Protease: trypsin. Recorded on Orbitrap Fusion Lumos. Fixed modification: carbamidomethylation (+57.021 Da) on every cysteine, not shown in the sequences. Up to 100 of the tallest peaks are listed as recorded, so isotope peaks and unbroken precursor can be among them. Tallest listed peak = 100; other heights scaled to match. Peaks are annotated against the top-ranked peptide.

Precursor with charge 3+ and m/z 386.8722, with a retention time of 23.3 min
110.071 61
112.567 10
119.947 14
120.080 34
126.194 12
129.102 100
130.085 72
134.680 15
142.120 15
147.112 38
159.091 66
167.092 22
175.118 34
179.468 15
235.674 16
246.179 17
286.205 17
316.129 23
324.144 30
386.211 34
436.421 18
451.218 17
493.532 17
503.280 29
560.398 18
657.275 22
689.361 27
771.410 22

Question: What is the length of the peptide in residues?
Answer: 9 amino acid residues.

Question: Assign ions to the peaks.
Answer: y_1 +K 147.11, y_2 +V 246.18, y_4 +EQ 503.28, y_5 +W 689.36, y_1-H2O 129.10, y_1-NH3 130.09, internal-WE 316.13, internal-HW 324.14, immonium H 110.07, immonium F 120.08, immonium W 159.09

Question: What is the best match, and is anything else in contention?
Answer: KFGHWEQVK, probability 0.99

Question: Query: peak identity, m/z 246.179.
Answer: Ion: y_2. m/z: 246.179. Corresponds to the last 2 residues (VK), charge 1+.

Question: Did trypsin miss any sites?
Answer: The enzyme failed to cut after K1, giving a count of 1.

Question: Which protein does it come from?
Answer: AMP-dependent synthetase and ligase (Fjoh_4728, A5FAN8), residues 542 to 550.

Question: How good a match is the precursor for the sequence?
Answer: That is an error of -2.9 ppm, since the calculated m/z is 386.8733.